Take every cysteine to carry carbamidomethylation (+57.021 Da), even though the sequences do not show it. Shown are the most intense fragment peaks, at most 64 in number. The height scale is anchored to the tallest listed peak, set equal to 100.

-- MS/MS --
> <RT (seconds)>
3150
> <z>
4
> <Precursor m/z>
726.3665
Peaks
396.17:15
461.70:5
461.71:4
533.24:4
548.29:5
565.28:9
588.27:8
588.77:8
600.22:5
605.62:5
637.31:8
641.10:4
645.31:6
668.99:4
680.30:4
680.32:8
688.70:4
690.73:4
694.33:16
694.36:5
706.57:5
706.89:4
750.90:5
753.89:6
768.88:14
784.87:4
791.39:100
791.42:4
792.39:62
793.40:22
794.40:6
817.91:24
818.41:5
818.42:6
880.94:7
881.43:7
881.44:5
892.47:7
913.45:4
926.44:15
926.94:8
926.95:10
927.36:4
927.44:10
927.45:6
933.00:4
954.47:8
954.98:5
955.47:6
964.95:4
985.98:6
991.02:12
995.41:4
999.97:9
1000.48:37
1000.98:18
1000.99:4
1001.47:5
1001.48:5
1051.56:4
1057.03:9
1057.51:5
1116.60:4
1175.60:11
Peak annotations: y4+ at 565.28 | y5+ +E at 694.33 | y6+ +P at 791.39 | y6++ at 396.17 | y8+ +FL at 1051.56 | b14++ at 768.88 | b15++ +V at 817.91 | b17++ +GC at 926.44 | b18++ +F at 1000.48 | b19++ +L at 1057.03 | y4-NH3+ at 548.29 | b18-H2O++ at 991.02
ID: EAELIHGRWAMLGAVGCFLPEYLNR (prob. 90%)
Modified residues: only the fixed ones
Elemental formula: C131H200N36O35S2
Theoretical neutral mass: 2901.4418 Da
Error: -1.7 ppm
Backbone bonds with an ion: 7 of 24
Observed mass: 2901.437 Da
Residues whose order the peaks leave open: E1-A14, G16-C17, Y22-R25

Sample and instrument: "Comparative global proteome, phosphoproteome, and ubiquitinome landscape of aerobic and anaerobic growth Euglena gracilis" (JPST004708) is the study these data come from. Sample from Euglena gracilis. Experimental condition: strain: NIES-48; material: cells; treatment: anaerobic (sealed, dark, no shaking, 2 days); medium: nitrogen-free modified Cramer-Myers medium pH 3.5; extract: K-epsilon-GG ubiquitin remnant peptide enrichment; method: timsTOF HT, 60 min gradient, DDA. Digestion protease: trypsin. Expect fragment mass errors of up to 0.5 m/z.